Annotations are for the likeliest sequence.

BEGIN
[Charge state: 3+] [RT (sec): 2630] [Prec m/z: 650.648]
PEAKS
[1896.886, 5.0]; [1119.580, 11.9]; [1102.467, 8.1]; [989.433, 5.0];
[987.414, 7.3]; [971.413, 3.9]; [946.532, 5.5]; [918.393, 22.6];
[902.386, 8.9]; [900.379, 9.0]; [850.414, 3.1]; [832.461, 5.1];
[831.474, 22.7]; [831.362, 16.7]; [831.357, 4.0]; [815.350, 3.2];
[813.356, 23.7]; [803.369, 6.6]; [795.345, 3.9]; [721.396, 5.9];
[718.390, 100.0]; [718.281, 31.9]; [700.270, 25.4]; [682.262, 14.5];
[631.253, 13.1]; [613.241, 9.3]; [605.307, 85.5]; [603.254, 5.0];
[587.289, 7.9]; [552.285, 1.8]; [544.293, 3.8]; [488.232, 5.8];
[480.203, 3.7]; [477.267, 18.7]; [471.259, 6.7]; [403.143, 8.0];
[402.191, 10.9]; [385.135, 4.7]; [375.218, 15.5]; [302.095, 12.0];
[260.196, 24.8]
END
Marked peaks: y6 718.390, y5 605.307, b7 718.281, b7-H2O 700.270, y2 260.196, b8-H2O 813.356, y7 831.474, b9 918.393, b8 831.362, y3 375.218, b6 631.253, b3 302.095, y10 1119.580, int. ISSN 402.191, b6-H2O 613.241, b9-H2O 900.379, b4 403.143, y5-H2O 587.289, b10-H2O 987.414, a8 803.369, a6 603.254, b4-H2O 385.135
Likeliest peptide: N(+0.98)GETLDSISSNLLETN(+0.98)LK
Probability correct: 99%
Modified residues: deamidation on N1 and deamidation on N16 | Monoisotopic mass: 1948.9477 Da | Bond coverage: 11 of 17 | From protein: Laccase BP76 (A0A0S3AND7)

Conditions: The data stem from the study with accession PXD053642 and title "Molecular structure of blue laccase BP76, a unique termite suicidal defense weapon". The sample was taken from Neocapritermes taracua. Sample conditions: material: purified blue laccase BP76 protein; extract: LysC and trypsin digest. The digest was prepared with trypsin. The instrument was timsTOF SCP.